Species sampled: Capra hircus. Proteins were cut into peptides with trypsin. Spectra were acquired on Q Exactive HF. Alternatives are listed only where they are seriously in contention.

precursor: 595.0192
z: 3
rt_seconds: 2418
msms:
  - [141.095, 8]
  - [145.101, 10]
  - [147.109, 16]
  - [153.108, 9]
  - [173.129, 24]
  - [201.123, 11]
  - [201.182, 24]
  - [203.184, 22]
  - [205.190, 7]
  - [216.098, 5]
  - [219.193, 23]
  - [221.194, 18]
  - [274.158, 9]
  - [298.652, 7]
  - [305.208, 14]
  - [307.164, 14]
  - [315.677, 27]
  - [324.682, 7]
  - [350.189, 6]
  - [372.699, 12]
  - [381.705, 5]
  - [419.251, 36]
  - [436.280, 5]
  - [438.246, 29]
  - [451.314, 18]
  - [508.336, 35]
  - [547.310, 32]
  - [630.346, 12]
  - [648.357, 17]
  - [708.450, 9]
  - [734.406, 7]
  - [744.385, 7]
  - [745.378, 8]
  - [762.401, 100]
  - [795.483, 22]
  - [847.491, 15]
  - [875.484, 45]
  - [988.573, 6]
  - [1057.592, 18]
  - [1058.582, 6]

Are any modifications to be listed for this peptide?
Yes, it is modified: an iTRAQ 8-plex tag on the N-terminus and an iTRAQ 8-plex tag on K11.

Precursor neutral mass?
The neutral mass is 1782.036 Da, from (m/z − 1.00728) × 3.

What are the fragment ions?
451.314 y1 +K[iTRAQ8plex], 508.336 y2 +G, 708.450 y4 +LS, 795.483 y5 +S, 419.251 b1 +[iTRAQ8plex]-N, 547.310 b2 +Q, 648.357 b3 +T, 762.401 b4 +N, 875.484 b5 +L, 988.573 b6 +L, 630.346 b3-H2O, 744.385 b4-H2O, 745.378 b4-NH3, 1057.592 b7-H2O, 734.406 a4, 847.491 a5, 173.129 int(LS-CO), 201.123 int(LS), 216.098 int(TN)

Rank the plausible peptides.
{"[iTRAQ8plex]-NQTNLLSLSGK[iTRAQ8plex]": "very high"}